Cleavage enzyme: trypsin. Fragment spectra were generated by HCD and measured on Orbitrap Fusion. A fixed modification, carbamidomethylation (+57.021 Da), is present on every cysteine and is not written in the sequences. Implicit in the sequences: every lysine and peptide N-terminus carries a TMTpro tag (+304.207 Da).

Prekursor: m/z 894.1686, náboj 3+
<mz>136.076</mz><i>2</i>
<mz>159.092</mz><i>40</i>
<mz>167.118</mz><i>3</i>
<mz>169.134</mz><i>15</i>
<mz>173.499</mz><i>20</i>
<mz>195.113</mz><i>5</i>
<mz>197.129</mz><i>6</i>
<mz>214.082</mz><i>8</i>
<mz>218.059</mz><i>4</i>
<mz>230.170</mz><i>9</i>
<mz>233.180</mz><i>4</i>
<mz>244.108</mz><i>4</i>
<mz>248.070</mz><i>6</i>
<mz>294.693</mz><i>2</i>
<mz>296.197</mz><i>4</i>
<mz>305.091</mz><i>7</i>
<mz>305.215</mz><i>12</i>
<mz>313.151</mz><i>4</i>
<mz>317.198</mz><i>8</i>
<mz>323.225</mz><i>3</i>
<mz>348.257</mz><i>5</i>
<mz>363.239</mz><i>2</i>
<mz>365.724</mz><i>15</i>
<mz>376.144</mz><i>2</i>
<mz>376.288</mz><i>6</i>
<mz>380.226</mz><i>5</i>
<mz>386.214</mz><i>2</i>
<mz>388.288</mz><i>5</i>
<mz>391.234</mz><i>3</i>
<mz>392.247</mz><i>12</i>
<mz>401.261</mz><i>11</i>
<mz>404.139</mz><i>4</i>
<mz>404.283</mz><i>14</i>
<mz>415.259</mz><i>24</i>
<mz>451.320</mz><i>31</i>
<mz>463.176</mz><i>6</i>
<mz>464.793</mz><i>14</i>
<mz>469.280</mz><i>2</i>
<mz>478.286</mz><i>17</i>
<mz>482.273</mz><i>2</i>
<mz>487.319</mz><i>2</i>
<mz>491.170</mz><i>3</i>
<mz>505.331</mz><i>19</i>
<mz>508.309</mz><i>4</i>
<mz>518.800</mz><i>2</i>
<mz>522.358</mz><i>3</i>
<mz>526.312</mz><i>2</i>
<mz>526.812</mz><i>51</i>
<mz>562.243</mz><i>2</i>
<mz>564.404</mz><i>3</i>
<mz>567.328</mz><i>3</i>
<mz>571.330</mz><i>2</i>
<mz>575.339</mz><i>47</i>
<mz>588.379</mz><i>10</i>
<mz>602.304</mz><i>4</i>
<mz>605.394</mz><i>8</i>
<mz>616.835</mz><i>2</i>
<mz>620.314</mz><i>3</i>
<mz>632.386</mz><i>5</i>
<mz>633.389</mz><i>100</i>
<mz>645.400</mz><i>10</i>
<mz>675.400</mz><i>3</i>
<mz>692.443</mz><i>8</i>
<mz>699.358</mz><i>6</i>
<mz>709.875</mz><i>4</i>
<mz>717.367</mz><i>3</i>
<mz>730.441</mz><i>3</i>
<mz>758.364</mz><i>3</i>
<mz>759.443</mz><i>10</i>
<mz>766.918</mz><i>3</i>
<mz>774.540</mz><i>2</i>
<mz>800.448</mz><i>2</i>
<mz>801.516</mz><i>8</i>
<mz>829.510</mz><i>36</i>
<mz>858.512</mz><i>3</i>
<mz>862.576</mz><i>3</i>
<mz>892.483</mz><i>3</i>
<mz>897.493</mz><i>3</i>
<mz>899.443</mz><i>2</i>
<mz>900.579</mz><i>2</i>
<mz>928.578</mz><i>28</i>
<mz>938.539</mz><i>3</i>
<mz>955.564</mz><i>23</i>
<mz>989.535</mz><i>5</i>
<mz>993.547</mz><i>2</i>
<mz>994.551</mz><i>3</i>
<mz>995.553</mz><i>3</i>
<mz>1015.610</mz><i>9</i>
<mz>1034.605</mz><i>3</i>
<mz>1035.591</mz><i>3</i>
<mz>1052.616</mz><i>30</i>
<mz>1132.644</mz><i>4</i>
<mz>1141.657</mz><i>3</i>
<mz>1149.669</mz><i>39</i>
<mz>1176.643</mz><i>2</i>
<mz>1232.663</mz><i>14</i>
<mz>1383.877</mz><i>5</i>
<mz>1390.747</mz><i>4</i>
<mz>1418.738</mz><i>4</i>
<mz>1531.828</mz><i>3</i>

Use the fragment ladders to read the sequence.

Precursor: m/z 894.1686; charge: 3+; neutral mass: 2679.484 Da.

From the C-terminus, the y series, with water plus one proton (19.018) as its origin:
y1 451.320: +432.302 = K(+304.21)
y2 588.379: +137.059 = H
y3 645.400: +57.021 = G
y4 759.443: +114.043 = N
y5 858.512: +99.069 = V
y6 955.564: +97.052 = P
y7 1052.616: +97.052 = P
y8 1149.669: +97.053 = P
Step from the final y ion to the whole peptide (MH+): 1530.82 = a stretch that the mass alone does not identify

Here is the b series, read from the N-terminus and starting from a proton (1.007):
b1 392.247: +391.240 = S with the terminal +304.21
b2 505.331: +113.084 = L/I
b3 633.389: +128.058 = Q
b4 730.441: +97.052 = P
b5 829.510: +99.069 = V
b6 928.578: +99.068 = V
b7 1015.610: +87.032 = S
b9 1232.663: +217.053 = possibly C(+57.02) + G
b10 1418.738: +186.075 = W
b11 1531.828: +113.090 = L/I

Together the steps give SLQPVVS<217.053>WLPPPVNGHK, with each open stretch written as its mass. I and L are not distinguished.

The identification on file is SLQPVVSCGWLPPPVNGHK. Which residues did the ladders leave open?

217.053: C(+57.02)G, 217.052 by calculation
Its calculated mass is 2679.482 Da, and the precursor gives 2679.484.

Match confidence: 99%
Assignments:
- 159.092: imm(W)
- 167.118: PP-28 internal
- 169.134: PV-28 internal
- 195.113: PP internal
- 197.129: PV internal
- 218.059: CG internal
- 244.108: GW internal
- 248.070: SC internal
- 294.693: y2(2+)
- 296.197: PVV internal
- 305.091: SCG internal
- 305.215: intact tag
- 380.226: y4(2+)
- 391.234: PPPV internal
- 392.247: b1
- 404.139: CGW internal
- 451.320: y1
- 478.286: y6(2+)
- 487.319: b2-18
- 491.170: SCGW internal
- 505.331: b2
- 526.812: y7(2+)
- 575.339: y8(2+)
- 588.379: y2
- 602.304: PPVNGH internal
- 605.394: a3
- 633.389: b3
- 645.400: y3
- 730.441: b4
- 759.443: y4
- 801.516: a5
- 829.510: b5
- 858.512: y5
- 900.579: a6
- 928.578: b6
- 938.539: y6-17
- 955.564: y6
- 1015.610: b7
- 1035.591: y7-17
- 1052.616: y7
- 1132.644: y8-17
- 1149.669: y8
- 1232.663: b9
- 1390.747: a10
- 1418.738: b10
- 1531.828: b11